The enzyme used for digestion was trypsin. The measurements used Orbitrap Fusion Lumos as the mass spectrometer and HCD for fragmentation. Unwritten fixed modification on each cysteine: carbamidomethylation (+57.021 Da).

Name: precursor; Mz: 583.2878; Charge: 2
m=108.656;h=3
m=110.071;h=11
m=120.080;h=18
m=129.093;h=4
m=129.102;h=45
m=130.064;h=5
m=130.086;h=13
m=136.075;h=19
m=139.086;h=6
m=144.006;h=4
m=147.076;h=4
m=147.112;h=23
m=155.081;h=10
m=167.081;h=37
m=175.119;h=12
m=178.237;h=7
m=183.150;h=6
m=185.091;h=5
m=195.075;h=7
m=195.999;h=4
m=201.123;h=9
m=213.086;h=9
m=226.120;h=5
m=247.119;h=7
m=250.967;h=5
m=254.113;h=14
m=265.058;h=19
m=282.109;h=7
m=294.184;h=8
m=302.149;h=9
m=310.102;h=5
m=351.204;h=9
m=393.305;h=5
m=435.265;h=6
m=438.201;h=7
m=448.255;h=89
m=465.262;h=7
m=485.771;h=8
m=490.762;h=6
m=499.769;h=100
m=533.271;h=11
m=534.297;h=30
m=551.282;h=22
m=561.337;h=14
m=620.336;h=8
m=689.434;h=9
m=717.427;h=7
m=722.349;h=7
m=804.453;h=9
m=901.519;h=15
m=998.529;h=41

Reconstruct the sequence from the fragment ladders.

Precursor at m/z 583.2878 and 2+, hence neutral mass 1164.561 Da.

y ions, from the C-terminus, starting at water plus a proton (19.018):
y1 147.112: +128.094 = K
y2 294.184: +147.072 = F
y3 351.204: +57.020 = G
y4 448.255: +97.051 = P
y5 561.337: +113.082 = L/I
y6 689.434: +128.097 = K
y7 804.453: +115.019 = D
y8 901.519: +97.066 = P
MH+ minus the last y ion: 264.05 = a gap of unknown composition

These singly charged ions give only part of the sequence: [264.05]PDKLPGFK. Mass does not tell L from I, so L stands for either.

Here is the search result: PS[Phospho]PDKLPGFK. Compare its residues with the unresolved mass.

PS[Phospho] accounts for the 264.05 gap (calc. 264.051).
Peptide mass: 1164.558 Da (calculated).

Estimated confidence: 0.99
Labelled peaks: 120.08 [imm. F], 129.10 [y1-H2O+], 130.09 [y1-NH3+], 147.11 [y1+], 155.08 [PG internal], 167.08 [b2-H3PO4+], 185.09 [PD-CO internal], 213.09 [PD internal], 265.06 [b2+], 294.18 [y2+], 302.15 [PGF internal], 351.20 [y3+], 448.26 [y4+], 485.77 [y9-H3PO4++], 534.30 [parent-H3PO4++], 561.34 [y5+], 620.34 [b6-H3PO4+], 689.43 [y6+], 804.45 [y7+], 901.52 [y8+]